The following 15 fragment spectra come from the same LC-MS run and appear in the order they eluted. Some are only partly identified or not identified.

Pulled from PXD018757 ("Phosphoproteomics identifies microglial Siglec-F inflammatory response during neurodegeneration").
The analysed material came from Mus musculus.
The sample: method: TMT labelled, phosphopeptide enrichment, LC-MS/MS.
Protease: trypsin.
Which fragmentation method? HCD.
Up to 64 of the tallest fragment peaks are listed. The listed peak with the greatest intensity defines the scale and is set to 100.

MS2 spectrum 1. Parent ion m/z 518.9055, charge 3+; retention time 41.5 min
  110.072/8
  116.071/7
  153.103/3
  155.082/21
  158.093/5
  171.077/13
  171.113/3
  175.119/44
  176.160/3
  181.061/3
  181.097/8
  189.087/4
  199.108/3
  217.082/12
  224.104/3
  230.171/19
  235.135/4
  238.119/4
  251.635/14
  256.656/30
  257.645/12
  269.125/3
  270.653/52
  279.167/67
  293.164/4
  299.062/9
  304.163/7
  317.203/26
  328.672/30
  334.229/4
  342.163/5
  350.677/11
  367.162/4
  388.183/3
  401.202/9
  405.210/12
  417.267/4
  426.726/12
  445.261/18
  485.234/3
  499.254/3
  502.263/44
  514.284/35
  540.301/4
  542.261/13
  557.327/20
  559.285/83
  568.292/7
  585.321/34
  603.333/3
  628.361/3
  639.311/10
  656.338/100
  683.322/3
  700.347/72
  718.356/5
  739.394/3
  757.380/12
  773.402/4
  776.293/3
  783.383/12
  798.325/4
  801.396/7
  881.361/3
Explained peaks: 175.119 = y1 | 304.163 = y2 | 405.210 = y3 | 502.263 = y4 | 251.635 = y4 2+ | 559.285 = y5 | 656.338 = y6 | 328.672 = y6 2+ | 757.380 = y7 | 317.203 = b1 | 445.261 = b2 | 798.325 = b5 | 158.093 = y1-NH3 | 388.183 = y3-NH3 | 485.234 = y4-NH3 | 542.261 = y5-NH3 | 639.311 = y6-NH3 | 514.284 = b3-H3PO4 | 585.321 = b4-H3PO4 | 700.347 = b5-H3PO4 | 801.396 = b6-H3PO4 | 881.361 = b6-H2O | 417.267 = a2 | 155.082 = int(PG) | 171.113 = int(TP-CO) | 181.097 = int(TP-H2O) | 189.087 = int(DT-CO) | 199.108 = int(TP) | 217.082 = int(DT) | 230.171 = whole tag
Hits:
- [TMT6plex]-SQS[Phospho]ADTPGPTER (confidence 99%)
Modifications: a TMT 6/10/11-plex tag on the N-terminus and phosphorylation on S3
Matched intensity: 66%
Backbone bonds with an ion: 9 of 11
Observed mass: 1553.695 Da

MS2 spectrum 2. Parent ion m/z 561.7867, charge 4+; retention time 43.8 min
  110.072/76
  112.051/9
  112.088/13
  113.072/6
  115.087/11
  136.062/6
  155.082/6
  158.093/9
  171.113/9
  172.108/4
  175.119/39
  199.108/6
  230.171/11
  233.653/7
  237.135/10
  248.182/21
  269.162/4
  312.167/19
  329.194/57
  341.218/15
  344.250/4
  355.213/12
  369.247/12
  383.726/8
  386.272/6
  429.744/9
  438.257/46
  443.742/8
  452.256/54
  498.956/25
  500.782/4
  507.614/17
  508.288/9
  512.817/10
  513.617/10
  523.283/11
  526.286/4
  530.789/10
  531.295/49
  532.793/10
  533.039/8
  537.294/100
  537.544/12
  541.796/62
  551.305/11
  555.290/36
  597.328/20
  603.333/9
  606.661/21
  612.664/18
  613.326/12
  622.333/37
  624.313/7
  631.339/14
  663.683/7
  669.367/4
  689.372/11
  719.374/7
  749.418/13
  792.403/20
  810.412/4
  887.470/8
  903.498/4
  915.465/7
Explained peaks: 175.119 = y1 | 329.194 = y3 | 555.290 = y5 | 386.272 = b1 | 355.213 = b4 2+ | 383.726 = b5 2+ | 903.498 = b6 | 452.256 = b6 2+ | 500.782 = b7 2+ | 551.305 = b8 2+ | 508.288 = b12 3+ | 158.093 = y1-NH3 | 312.167 = y3-NH3 | 624.313 = y6-H3PO4 | 792.403 = y8-H3PO4 | 523.283 = y10-H3PO4 2+ | 622.333 = y12-H3PO4 2+ | 719.374 = y14-H3PO4 2+ | 233.653 = b2-NH3 2+ | 749.418 = b5-NH3 | 443.742 = b6-NH3 2+ | 669.367 = b10-NH3 2+ | 537.294 = prec-H3PO4 4+ | 155.082 = int(PG) | 171.113 = int(PT-CO) | 199.108 = int(PT) | 110.072 = imm(H) | 112.088 = imm(R-NH3) | 230.171 = whole tag | 537.544 = prec-H3PO4 4+ 13C
Hits:
- [TMT6plex]-RPPEGHPTPRPAS[Phospho]PEPGR (confidence 98%)
Modifications: a TMT 6/10/11-plex tag on the N-terminus and phosphorylation on S13
Matched intensity: 56%
Backbone bonds with an ion: 10 of 17
Observed mass: 2243.118 Da

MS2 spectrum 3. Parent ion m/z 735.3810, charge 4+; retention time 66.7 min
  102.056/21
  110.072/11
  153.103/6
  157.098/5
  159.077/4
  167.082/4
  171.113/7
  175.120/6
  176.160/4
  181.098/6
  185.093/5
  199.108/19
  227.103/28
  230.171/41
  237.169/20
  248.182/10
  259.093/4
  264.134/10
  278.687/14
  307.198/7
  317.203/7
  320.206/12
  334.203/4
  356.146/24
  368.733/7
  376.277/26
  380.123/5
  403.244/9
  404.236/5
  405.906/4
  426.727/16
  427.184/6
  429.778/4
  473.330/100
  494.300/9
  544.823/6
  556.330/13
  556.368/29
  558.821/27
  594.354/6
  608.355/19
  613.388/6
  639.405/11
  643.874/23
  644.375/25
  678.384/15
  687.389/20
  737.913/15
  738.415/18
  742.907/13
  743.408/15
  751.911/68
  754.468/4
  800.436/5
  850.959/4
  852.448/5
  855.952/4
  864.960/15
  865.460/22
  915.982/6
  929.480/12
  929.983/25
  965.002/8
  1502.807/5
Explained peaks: 376.277 = y1 | 473.330 = y2 | 237.169 = y2 2+ | 852.448 = y5 | 426.727 = y5 2+ | 317.203 = b1 | 404.236 = b2 | 429.778 = b4 2+ | 494.300 = b5 2+ | 558.821 = b6 2+ | 608.355 = b7 2+ | 643.874 = b8 2+ | 687.389 = b9 2+ | 1502.807 = b10 | 751.911 = b10 2+ | 800.436 = b11 2+ | 864.960 = b12 2+ | 929.480 = b13 2+ | 965.002 = b14 2+ | 556.368 = y3-H3PO4 | 278.687 = y3-H3PO4 2+ | 754.468 = y5-H3PO4 | 678.384 = b9-H2O 2+ | 742.907 = b10-H2O 2+ | 855.952 = b12-H2O 2+ | 157.098 = int(SP-CO) | 159.077 = int(AS) | 167.082 = int(SP-H2O) | 171.113 = int(VA) | 181.098 = int(PT-H2O) | 185.093 = int(SP) | 199.108 = int(PT) | 227.103 = int(EP) | 259.093 = int(EE) | 356.146 = int(EPE) | 380.123 = int(PTT[Phospho]) | 427.184 = int(PEEA) | 102.056 = imm(E) | 230.171 = whole tag | 644.375 = b8 2+ 13C | 743.408 = b10-H2O 2+ 13C | 865.460 = b12 2+ 13C | 929.983 = b13 2+ 13C
Hits:
- [TMT6plex]-SSPK[TMT6plex]EEVASEPEEAASPTT[Phospho]PK[TMT6plex] (confidence 99%)
Modifications: a TMT 6/10/11-plex tag on the N-terminus, a TMT 6/10/11-plex tag on K4, phosphorylation on T19 and a TMT 6/10/11-plex tag on K21
Matched intensity: 81%
Backbone bonds with an ion: 16 of 20
Observed mass: 2937.495 Da

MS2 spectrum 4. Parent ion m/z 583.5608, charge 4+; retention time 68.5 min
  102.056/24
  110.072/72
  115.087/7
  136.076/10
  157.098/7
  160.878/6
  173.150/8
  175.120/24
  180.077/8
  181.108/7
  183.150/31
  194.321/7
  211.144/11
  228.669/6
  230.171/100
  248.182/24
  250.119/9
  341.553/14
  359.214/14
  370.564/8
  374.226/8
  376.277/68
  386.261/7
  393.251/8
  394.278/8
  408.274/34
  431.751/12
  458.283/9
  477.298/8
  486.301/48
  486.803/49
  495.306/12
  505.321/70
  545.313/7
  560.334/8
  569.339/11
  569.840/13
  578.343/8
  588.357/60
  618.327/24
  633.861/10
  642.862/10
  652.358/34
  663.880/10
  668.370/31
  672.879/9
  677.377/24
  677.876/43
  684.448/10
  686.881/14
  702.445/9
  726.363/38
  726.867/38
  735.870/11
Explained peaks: 376.277 = y1 | 505.321 = y2 | 652.358 = y3 | 431.751 = y5 2+ | 359.214 = b1 | 458.283 = b2 | 408.274 = b3 2+ | 588.357 = y3-CH4SO | 486.301 = b5-H3PO4 2+ | 578.343 = b7-H3PO4 2+ | 618.327 = b7-H2O 2+ | 642.862 = b8-H3PO4 2+ | 726.363 = b9-H2O 2+ | 102.056 = imm(E) | 230.171 = whole tag | 486.803 = b5-H3PO4 2+ 13C | 726.867 = b9-H2O 2+ 13C
Hits:
- [TMT6plex]-EVK[TMT6plex]SS[Phospho]PSESPLM[Oxidation]EK[TMT6plex] (confidence 75%)
- [TMT6plex]-EVK[TMT6plex]S[Phospho]SPSESPLM[Oxidation]EK[TMT6plex] (confidence 15%)
The doubt is over which residue is modified.
Observed mass: 2330.214 Da

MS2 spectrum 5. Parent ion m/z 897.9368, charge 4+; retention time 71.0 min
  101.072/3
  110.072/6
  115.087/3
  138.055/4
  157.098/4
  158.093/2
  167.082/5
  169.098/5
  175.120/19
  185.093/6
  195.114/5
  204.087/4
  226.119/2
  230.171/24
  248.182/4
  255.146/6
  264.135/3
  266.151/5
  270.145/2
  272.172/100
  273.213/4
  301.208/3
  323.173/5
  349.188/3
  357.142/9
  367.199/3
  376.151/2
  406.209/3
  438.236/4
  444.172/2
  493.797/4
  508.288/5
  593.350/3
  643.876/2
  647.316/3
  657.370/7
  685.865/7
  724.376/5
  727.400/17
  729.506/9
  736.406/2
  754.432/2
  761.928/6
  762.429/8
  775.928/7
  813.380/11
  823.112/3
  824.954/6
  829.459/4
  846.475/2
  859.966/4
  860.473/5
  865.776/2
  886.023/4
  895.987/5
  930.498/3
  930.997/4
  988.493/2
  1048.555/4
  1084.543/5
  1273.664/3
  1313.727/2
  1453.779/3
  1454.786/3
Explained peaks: 175.120 = y1 | 272.172 = y2 | 647.316 = y5 | 1084.543 = y10 | 301.208 = b1 | 729.506 = b3 | 493.797 = b5 2+ | 1313.727 = b8 | 657.370 = b8 2+ | 158.093 = y1-NH3 | 255.146 = y2-NH3 | 1453.779 = b10-H3PO4 | 727.400 = b10-H3PO4 2+ | 775.928 = b11-H3PO4 2+ | 859.966 = b13-H3PO4 2+ | 273.213 = a1 | 157.098 = int(SP-CO) | 167.082 = int(SP-H2O) | 169.098 = int(PA) | 185.093 = int(SP) | 195.114 = int(PP) | 266.151 = int(PPA) | 270.145 = int(PAT) | 357.142 = int(PSGD) | 367.199 = int(PPAT) | 376.151 = int(PYD) | 438.236 = int(PPATA) | 444.172 = int(PSGDS) | 230.171 = whole tag | 860.473 = b13-H3PO4 2+ 13C | 1454.786 = b10-H3PO4 13C
Hits:
- [TMT6plex]-AAK[TMT6plex]PC[Carbamidomethyl]PTEAS[Phospho]PPAASPSGDSSPPATAPYDPR (confidence 80%)
- anything else (confidence 20%)
Observed mass: 3587.718 Da

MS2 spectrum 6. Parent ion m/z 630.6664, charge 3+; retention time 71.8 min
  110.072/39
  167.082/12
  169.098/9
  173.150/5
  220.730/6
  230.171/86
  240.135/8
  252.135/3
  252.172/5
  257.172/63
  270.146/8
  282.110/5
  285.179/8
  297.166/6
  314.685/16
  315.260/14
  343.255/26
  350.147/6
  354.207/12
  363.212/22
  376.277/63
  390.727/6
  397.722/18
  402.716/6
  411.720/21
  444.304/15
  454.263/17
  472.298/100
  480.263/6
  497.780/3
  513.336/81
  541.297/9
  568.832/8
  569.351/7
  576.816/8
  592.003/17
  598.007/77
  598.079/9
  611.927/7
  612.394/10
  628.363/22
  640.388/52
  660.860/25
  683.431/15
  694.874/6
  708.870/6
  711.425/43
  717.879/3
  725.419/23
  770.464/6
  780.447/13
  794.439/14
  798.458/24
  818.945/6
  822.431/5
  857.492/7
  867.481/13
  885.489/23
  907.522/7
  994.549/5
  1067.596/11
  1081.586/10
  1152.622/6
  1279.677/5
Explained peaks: 376.277 = y1 | 513.336 = y2 | 257.172 = y2 2+ | 628.363 = y3 | 314.685 = y3 2+ | 725.419 = y4 | 363.212 = y4 2+ | 343.255 = b1 | 472.298 = b2 | 569.351 = b3 | 640.388 = b4 | 711.425 = b5 | 798.458 = b6 | 885.489 = b7 | 354.207 = y4-H2O 2+ | 794.439 = y5-H3PO4 | 397.722 = y5-H3PO4 2+ | 907.522 = y6-H3PO4 | 454.263 = y6-H3PO4 2+ | 994.549 = y7-H3PO4 | 497.780 = y7-H3PO4 2+ | 1081.586 = y8-H3PO4 | 541.297 = y8-H3PO4 2+ | 1152.622 = y9-H3PO4 | 576.816 = y9-H3PO4 2+ | 660.860 = y11-H3PO4 2+ | 780.447 = b6-H2O | 867.481 = b7-H2O | 1067.596 = b9-H3PO4 | 1279.677 = b11-H3PO4 | 708.870 = b12-H3PO4 2+ | 315.260 = a1 | 444.304 = a2 | 612.394 = a4 | 683.431 = a5 | 770.464 = a6 | 857.492 = a7 | 598.007 = prec-H3PO4 3+ | 169.098 = int(PA) | 240.135 = int(PAA) | 350.147 = int(PDH) | 110.072 = imm(H) | 230.171 = whole tag
Hits:
- [TMT6plex]-LEPAASSLS[Phospho]PDHK[TMT6plex] (confidence 99%)
Modifications: a TMT 6/10/11-plex tag on the N-terminus, phosphorylation on S9 and a TMT 6/10/11-plex tag on K13
Matched intensity: 87%
Backbone bonds with an ion: 11 of 12
Observed mass: 1888.977 Da

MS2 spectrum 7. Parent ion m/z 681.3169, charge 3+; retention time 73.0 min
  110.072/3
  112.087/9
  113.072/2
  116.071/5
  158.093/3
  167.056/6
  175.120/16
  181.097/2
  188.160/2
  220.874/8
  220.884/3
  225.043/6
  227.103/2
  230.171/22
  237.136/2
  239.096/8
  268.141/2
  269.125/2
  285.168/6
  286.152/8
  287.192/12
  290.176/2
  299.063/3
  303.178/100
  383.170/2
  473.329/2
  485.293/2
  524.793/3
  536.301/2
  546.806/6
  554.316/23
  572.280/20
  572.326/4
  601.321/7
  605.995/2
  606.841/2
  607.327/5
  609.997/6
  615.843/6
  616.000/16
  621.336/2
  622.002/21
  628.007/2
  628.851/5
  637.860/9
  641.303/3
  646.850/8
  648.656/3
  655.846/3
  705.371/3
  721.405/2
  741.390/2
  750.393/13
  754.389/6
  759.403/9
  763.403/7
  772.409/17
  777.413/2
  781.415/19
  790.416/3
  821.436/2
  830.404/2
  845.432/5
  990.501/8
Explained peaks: 175.120 = y1 | 303.178 = y2 | 572.280 = y5 | 287.192 = b1 | 485.293 = b3 | 572.326 = b4 | 158.093 = y1-NH3 | 285.168 = y2-H2O | 286.152 = y2-NH3 | 641.303 = y6-H3PO4 | 754.389 = y7-H3PO4 | 554.316 = b4-H2O | 546.806 = b9-H3PO4 2+ | 648.656 = prec-H3PO4 3+ | 112.087 = imm(R-NH3) | 230.171 = whole tag
Hits:
- [TMT6plex]-GPTSPST[Phospho]PRIS[Phospho]PGDQR (confidence 55%)
- [TMT6plex]-GPTSPS[Phospho]TPRIS[Phospho]PGDQR (confidence 25%)
- [TMT6plex]-GPTS[Phospho]PSTPRIS[Phospho]PGDQR (confidence 20%)
The doubt is over which residue is modified.
Observed mass: 2040.929 Da

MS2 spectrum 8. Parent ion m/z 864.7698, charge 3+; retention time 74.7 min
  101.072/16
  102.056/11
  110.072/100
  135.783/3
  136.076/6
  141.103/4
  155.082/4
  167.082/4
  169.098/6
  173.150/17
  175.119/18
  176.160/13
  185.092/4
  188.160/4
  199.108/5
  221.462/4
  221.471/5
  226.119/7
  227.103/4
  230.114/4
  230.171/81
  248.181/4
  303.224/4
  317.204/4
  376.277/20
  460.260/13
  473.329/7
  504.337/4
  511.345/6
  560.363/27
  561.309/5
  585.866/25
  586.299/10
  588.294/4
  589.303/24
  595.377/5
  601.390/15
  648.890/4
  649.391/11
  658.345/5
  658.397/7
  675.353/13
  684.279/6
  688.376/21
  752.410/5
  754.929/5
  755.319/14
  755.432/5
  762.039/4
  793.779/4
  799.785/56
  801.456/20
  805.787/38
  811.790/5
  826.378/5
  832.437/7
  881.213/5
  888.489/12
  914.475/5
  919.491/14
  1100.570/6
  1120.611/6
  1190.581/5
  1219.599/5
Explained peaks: 376.277 = y1 | 560.363 = y3 | 460.260 = b2 | 589.303 = b3 | 688.376 = b4 | 801.456 = b5 | 888.489 = b6 | 1100.570 = b8 | 585.866 = y7-H3PO4 2+ | 303.224 = a1 | 561.309 = a3 | 102.056 = imm(E) | 230.171 = whole tag
Hits:
- [TMT6plex]-TEEVLSPDGS[Phospho]PSK[TMT6plex]S[Phospho]PSK[TMT6plex] (confidence 65%)
- [TMT6plex]-TEEVLSPDGS[Phospho]PS[Phospho]K[TMT6plex]SPSK[TMT6plex] (confidence 25%)
The doubt is over which residue is modified.
Observed mass: 2591.288 Da

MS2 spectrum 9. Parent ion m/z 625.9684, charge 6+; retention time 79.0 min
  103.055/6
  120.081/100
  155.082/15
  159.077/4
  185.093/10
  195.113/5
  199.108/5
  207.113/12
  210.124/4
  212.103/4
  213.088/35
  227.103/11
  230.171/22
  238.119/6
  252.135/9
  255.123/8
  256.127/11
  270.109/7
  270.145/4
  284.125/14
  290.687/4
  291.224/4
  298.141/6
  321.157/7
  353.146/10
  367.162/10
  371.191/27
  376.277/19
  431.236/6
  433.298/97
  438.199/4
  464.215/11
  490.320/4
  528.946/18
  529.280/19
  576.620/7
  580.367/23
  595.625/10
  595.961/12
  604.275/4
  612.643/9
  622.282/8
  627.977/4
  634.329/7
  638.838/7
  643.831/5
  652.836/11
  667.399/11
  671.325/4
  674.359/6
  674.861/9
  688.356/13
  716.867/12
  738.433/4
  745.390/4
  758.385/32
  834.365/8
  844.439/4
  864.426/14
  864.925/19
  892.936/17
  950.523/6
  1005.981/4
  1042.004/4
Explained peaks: 376.277 = y1 | 433.298 = y2 | 580.367 = y3 | 290.687 = y3 2+ | 667.399 = y4 | 738.433 = y5 | 950.523 = y7 | 634.329 = b4 | 431.236 = b6 2+ | 652.836 = b11 2+ | 688.356 = b12 2+ | 716.867 = b13 2+ | 844.439 = b6-NH3 | 643.831 = b11-H2O 2+ | 758.385 = b14-H3PO4 2+ | 864.426 = b16-H3PO4 2+ | 892.936 = b17-H3PO4 2+ | 1005.981 = b19-H3PO4 2+ | 155.082 = int(PG) | 159.077 = int(GT) | 185.093 = int(SP) | 195.113 = int(PP) | 199.108 = int(PE-CO) | 213.088 = int(PD) | 227.103 = int(PE) | 252.135 = int(PPG) | 270.109 = int(PDG) | 284.125 = int(GPE) | 298.141 = int(PEA) | 367.162 = int(PDGP) | 438.199 = int(PGPDA) | 464.215 = int(PPGPD) | 120.081 = imm(F) | 230.171 = whole tag | 864.925 = b16-H3PO4 2+ 13C
Hits:
- [TMT6plex]-SSTEARPGTSTAGT[Phospho]PDGPEAPPGPDASPDASFGK[TMT6plex] (confidence 90%)
Modifications: a TMT 6/10/11-plex tag on the N-terminus, phosphorylation on T14 and a TMT 6/10/11-plex tag on K34
Matched intensity: 71%
Backbone bonds with an ion: 11 of 33
Observed mass: 3749.767 Da

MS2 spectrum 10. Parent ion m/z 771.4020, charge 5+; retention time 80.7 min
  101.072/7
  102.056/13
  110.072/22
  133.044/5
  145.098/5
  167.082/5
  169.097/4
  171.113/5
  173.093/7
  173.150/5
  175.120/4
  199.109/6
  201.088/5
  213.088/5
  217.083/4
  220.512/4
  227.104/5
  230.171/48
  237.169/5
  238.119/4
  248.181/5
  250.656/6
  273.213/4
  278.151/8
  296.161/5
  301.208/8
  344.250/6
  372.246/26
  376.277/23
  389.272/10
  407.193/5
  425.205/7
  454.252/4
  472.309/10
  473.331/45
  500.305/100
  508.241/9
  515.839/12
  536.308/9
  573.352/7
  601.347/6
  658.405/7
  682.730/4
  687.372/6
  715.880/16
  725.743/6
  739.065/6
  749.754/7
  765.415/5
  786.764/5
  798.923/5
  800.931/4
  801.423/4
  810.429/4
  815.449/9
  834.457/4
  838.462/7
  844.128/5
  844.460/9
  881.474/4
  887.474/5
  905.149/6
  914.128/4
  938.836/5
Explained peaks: 376.277 = y1 | 473.331 = y2 | 237.169 = y2 2+ | 515.839 = y5 2+ | 573.352 = y6 2+ | 658.405 = y8 2+ | 682.730 = y12 3+ | 725.743 = y13 3+ | 301.208 = b1 | 372.246 = b2 | 500.305 = b3 | 273.213 = a1 | 344.250 = a2 | 472.309 = a3 | 145.098 = int(TA-CO) | 171.113 = int(AV) | 173.093 = int(TA) | 201.088 = int(AE) | 217.083 = int(ES) | 101.072 = imm(Q) | 102.056 = imm(E) | 230.171 = whole tag
Hits:
- [TMT6plex]-AAQPPT[Phospho]ETAESSQAEEEK[TMT6plex]DAVDEAK[TMT6plex]PK[TMT6plex] (confidence 25%)
- [TMT6plex]-AAQPPTET[Phospho]AESSQAEEEK[TMT6plex]DAVDEAK[TMT6plex]PK[TMT6plex] (confidence 20%)
- [TMT6plex]-AAQPPTETAES[Phospho]SQAEEEK[TMT6plex]DAVDEAK[TMT6plex]PK[TMT6plex] (confidence 20%)
- [TMT6plex]-AAQPPTETAESS[Phospho]QAEEEK[TMT6plex]DAVDEAK[TMT6plex]PK[TMT6plex] (confidence 20%)
The doubt is over which residue is modified.
Observed mass: 3851.974 Da

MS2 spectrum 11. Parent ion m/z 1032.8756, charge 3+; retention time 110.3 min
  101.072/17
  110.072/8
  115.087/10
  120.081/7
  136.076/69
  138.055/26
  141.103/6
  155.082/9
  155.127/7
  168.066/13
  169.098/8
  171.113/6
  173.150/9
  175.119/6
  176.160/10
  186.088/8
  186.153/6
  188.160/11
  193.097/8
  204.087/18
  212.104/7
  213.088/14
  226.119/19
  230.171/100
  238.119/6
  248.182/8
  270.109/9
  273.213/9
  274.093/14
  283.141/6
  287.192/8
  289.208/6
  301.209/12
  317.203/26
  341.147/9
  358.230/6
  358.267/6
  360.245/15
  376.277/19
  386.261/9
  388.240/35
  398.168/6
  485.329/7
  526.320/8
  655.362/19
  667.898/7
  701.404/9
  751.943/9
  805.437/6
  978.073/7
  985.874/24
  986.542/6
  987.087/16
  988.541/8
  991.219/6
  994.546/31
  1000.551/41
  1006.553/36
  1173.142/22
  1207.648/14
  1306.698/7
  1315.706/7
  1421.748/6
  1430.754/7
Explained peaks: 376.277 = y1 | 317.203 = b1 | 388.240 = b2 | 358.267 = y1-H2O | 978.073 = y12-NH3 2+ | 655.362 = b5-H3PO4 | 289.208 = a1 | 360.245 = a2 | 101.072 = imm(Q) | 230.171 = whole tag
Hits:
- [TMT6plex]-SAPTS[Phospho]PC[Carbamidomethyl]DQELK[TMT6plex]ELENNIRK[TMT6plex] (confidence 50%)
- [TMT6plex]-SAPT[Phospho]SPC[Carbamidomethyl]DQELK[TMT6plex]ELENNIRK[TMT6plex] (confidence 10%)
- anything else (confidence 40%)
The doubt is over which residue is modified.
Observed mass: 3095.605 Da

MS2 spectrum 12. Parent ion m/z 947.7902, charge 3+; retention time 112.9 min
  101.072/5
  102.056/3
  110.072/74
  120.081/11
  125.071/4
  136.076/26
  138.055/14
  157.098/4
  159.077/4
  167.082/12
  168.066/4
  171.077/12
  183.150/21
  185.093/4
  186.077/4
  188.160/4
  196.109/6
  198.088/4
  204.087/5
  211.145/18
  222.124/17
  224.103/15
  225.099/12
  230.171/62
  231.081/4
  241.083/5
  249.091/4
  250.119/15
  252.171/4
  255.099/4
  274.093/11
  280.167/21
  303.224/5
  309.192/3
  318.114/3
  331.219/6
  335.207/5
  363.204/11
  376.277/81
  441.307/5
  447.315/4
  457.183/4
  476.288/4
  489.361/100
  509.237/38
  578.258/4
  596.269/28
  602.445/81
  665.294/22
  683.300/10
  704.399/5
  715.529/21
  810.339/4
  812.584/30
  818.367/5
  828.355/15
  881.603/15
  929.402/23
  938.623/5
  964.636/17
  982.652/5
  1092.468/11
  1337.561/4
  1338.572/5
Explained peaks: 376.277 = y1 | 489.361 = y2 | 602.445 = y3 | 715.529 = y4 | 812.584 = y5 | 509.237 = b4 | 596.269 = b5 | 683.300 = b6 | 881.603 = y6-H3PO4 | 441.307 = y6-H3PO4 2+ | 982.652 = y7-H3PO4 | 241.083 = b2-H2O | 578.258 = b5-H2O | 665.294 = b6-H2O | 828.355 = b7-H2O | 929.402 = b8-H2O | 1092.468 = b9-H2O | 1337.561 = b12-H2O | 159.077 = int(TG) | 183.150 = int(PI-CO) | 211.145 = int(PI) | 225.099 = int(HS) | 231.081 = int(M[Oxidation]T-H2O) | 249.091 = int(M[Oxidation]T) | 110.072 = imm(H) | 136.076 = imm(Y) | 230.171 = whole tag | 1338.572 = b12-H2O 13C
Hits:
- [Acetyl]-TDIHSSYTYTGSM[Oxidation]TSATS[Phospho]PIILK[TMT6plex] (confidence 90%)
Modifications: acetylation on the N-terminus, oxidation on M13, phosphorylation on S18 and a TMT 6/10/11-plex tag on K23
Matched intensity: 73%
Backbone bonds with an ion: 8 of 22
Observed mass: 2840.349 Da

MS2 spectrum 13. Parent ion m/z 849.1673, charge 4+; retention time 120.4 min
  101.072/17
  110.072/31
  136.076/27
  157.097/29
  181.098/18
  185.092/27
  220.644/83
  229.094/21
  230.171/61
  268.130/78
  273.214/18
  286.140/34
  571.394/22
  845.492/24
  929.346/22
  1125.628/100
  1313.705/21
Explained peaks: 571.394 = y5 | 1125.628 = y11 | 1313.705 = y13 | 929.346 = b6 | 229.094 = int(NGG) | 268.130 = int(GVE-H2O) | 286.140 = int(GVE) | 230.171 = whole tag
Hits:
- [TMT6plex]-DTS[Phospho]SNDINGGVEPTPSTVSTPSPSADLLGLR (confidence 20%)
- [TMT6plex]-DTSS[Phospho]NDINGGVEPTPSTVSTPSPSADLLGLR (confidence 20%)
- [TMT6plex]-DT[Phospho]SSNDINGGVEPTPSTVSTPSPSADLLGLR (confidence 15%)
- anything else (confidence 45%)
The doubt is over which residue is modified.
Observed mass: 3392.640 Da

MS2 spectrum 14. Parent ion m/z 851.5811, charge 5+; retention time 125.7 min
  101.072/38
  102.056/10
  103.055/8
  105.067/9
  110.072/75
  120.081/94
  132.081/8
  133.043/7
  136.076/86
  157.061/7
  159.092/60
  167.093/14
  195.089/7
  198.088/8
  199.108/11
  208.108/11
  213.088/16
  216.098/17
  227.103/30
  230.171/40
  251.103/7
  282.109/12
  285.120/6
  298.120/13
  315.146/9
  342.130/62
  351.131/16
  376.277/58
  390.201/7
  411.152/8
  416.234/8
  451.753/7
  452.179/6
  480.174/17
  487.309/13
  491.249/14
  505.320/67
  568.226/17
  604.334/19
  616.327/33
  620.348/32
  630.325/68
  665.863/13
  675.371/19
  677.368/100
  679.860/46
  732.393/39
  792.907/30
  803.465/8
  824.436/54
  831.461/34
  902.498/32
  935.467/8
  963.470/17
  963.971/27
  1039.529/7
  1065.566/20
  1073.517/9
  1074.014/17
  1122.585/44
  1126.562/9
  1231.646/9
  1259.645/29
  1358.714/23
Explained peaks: 376.277 = y1 | 505.320 = y2 | 620.348 = y3 | 677.368 = y4 | 824.436 = y5 | 1039.529 = y7 | 1126.562 = y8 | 390.201 = b1 | 491.249 = b2 | 604.334 = b3 | 675.371 = b4 | 732.393 = b5 | 831.461 = b6 | 902.498 = b7 | 1065.566 = b8 | 1122.585 = b9 | 1259.645 = b10 | 630.325 = b10 2+ | 1358.714 = b11 | 679.860 = b11 2+ | 792.907 = b13 2+ | 963.470 = b16 2+ | 1073.517 = b18 2+ | 487.309 = y2-H2O | 935.467 = y6-NH3 | 803.465 = a6 | 1231.646 = a10 | 167.093 = int(GH-CO) | 195.089 = int(GH) | 198.088 = int(QS-H2O) | 199.108 = int(PE-CO) | 213.088 = int(PD) | 216.098 = int(QS) | 227.103 = int(PE) | 315.146 = int(WQ) | 342.130 = int(PED) | 568.226 = int(PEPED) | 101.072 = imm(Q) | 102.056 = imm(E) | 110.072 = imm(H) | 120.081 = imm(F) | 133.043 = imm(C(cam)) | 136.076 = imm(Y) | 159.092 = imm(W) | 230.171 = whole tag | 963.971 = b16 2+ 13C | 1074.014 = b18 2+ 13C
Hits:
- [TMT6plex]-C[Carbamidomethyl]TIAGVAYGHVPEPEDYGC[Carbamidomethyl]S[Phospho]PDEWQSSQFGDEK[TMT6plex] (confidence 80%)
- [TMT6plex]-C[Carbamidomethyl]TIAGVAYGHVPEPEDY[Phospho]GC[Carbamidomethyl]SPDEWQSSQFGDEK[TMT6plex] (confidence 10%)
- [TMT6plex]-C[Carbamidomethyl]TIAGVAYGHVPEPEDYGC[Carbamidomethyl]SPDEWQS[Phospho]SQFGDEK[TMT6plex] (confidence 5%)
The doubt is over which residue is modified.
Observed mass: 4252.869 Da

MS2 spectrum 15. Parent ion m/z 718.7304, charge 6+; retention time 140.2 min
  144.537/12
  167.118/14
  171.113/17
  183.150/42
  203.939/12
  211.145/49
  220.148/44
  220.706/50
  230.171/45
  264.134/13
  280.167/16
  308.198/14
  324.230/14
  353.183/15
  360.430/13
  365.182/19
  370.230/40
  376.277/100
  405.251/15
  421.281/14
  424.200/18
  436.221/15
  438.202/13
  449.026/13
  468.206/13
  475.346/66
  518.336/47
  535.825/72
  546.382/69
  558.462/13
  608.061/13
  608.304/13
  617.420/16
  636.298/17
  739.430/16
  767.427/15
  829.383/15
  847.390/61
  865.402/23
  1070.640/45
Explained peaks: 376.277 = y1 | 475.346 = y2 | 546.382 = y3 | 617.420 = y4 | 1070.640 = y9 | 535.825 = y9 2+ | 468.206 = b2 | 636.298 = b4 | 865.402 = b6 | 370.230 = b2-H3PO4 | 767.427 = b6-H3PO4 | 847.390 = b6-H2O | 608.304 = a4 | 171.113 = int(AV) | 183.150 = int(PL-CO) | 211.145 = int(PL) | 308.198 = int(PPL) | 324.230 = int(PLL) | 353.183 = int(TPGP) | 405.251 = int(PPPL) | 421.281 = int(PPLL) | 438.202 = int(PGPDA) | 518.336 = int(PPPLL) | 230.171 = whole tag
Hits:
- [TMT6plex]-AS[Phospho]PATQPPPLLPPSTPGPDATVVGSAPTPLLPPSATAAVK[TMT6plex] (confidence 60%)
- anything else (confidence 40%)
Observed mass: 4306.339 Da